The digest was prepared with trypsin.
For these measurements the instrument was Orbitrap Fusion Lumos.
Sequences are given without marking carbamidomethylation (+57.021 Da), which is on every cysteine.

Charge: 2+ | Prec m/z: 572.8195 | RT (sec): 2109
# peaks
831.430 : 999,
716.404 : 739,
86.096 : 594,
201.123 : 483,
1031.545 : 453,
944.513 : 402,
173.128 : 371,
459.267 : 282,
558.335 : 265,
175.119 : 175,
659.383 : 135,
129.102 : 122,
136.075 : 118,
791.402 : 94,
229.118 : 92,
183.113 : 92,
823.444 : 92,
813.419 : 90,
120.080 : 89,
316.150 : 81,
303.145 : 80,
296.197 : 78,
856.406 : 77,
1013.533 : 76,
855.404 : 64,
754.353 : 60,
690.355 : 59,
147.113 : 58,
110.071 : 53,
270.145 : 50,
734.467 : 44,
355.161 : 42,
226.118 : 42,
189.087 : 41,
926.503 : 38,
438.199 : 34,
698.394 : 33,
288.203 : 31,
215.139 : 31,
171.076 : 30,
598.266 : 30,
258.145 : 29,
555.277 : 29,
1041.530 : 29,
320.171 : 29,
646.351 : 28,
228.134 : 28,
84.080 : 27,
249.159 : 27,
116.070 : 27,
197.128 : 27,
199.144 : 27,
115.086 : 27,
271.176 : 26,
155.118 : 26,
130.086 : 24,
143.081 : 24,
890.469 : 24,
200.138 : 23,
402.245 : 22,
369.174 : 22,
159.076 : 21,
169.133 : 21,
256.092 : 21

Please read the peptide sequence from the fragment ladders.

The precursor at m/z 572.8195, charge 2+, has a neutral mass of 1143.624 Da.

y ions: C-terminus first, starting mass water plus a proton (19.018):
y1 175.119: +156.101 = R
y2 288.203: +113.084 = L/I
y3 402.245: +114.042 = N
y4 459.267: +57.022 = G
y5 558.335: +99.068 = V
y6 659.383: +101.048 = T
y7 716.404: +57.021 = G
y8 831.430: +115.026 = D
y9 944.513: +113.083 = L/I
y10 1031.545: +87.032 = S
Spacing between the final y ion and MH+: 113.09 = L/I

Matched to ISIDGTVGNIR, 1143.625 Da calc. These steps cannot tell L from I.

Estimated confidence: confident, 99%
Annotated peaks:
| m/z | ion |
|---|---|
| 175.12 | y1 |
| 288.20 | y2 |
| 402.25 | y3 |
| 459.27 | y4 |
| 558.34 | y5 |
| 659.38 | y6 |
| 716.40 | y7 |
| 831.43 | y8 |
| 944.51 | y9 |
| 1031.55 | y10 |
| 201.12 | b2 |
| 271.18 | y2-17 |
| 698.39 | y7-18 |
| 813.42 | y8-18 |
| 926.50 | y9-18 |
| 1013.53 | y10-18 |
| 183.11 | b2-18 |
| 296.20 | b3-18 |
| 173.13 | a2 |
| 159.08 | internal GT |
| 200.14 | internal NI-28 |
| 228.13 | internal NI |
| 229.12 | internal ID |
| 258.15 | internal GTV |
| 316.15 | internal SID |
| 86.10 | imm(L/I) |